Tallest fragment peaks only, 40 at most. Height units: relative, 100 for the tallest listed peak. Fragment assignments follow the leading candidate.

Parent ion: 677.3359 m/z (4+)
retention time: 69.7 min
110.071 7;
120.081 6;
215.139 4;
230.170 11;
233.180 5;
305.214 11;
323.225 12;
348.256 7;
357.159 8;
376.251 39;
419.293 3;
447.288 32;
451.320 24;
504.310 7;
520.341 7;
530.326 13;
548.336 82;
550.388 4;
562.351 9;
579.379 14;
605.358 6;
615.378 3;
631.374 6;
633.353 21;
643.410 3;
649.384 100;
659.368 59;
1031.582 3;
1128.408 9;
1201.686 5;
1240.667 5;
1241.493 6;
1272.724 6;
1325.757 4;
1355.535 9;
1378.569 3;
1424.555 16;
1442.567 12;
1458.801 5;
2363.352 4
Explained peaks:
451.320	y1 +K(tmtpro)
579.379	y2 +Q
1128.408	b9
1241.493	b10 +I
1355.535	b11 +N
1442.567	b12 +S
562.351	y2-NH3
1378.569	b12-CH4SO
1424.555	b12-H2O
120.081	Imm-F
305.214	tag ion
Proposed sequence: M(ox)GFC(cam)TDREDINSLC(cam)LTVVQK(tmtpro) (very likely, 90%)
Molecular formula: C107[13C]7H189N29[15N]2O38S3
Calculated monoisotopic mass: 2705.3147 Da
Precursor error: -0.1 ppm
Intensity explained: 20%
Backbone bonds with an ion: 6 of 19

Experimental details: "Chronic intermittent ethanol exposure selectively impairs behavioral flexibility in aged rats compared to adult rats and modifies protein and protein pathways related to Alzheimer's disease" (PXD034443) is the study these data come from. The sample is from Rattus norvegicus. Experimental condition: material: hippocampus; time: young adult (8 weeks old at start); tmt mix: ethanol gavage and water gavage rats; fraction: 20. The enzyme used for digestion was trypsin. The measurements were made on Q Exactive HF.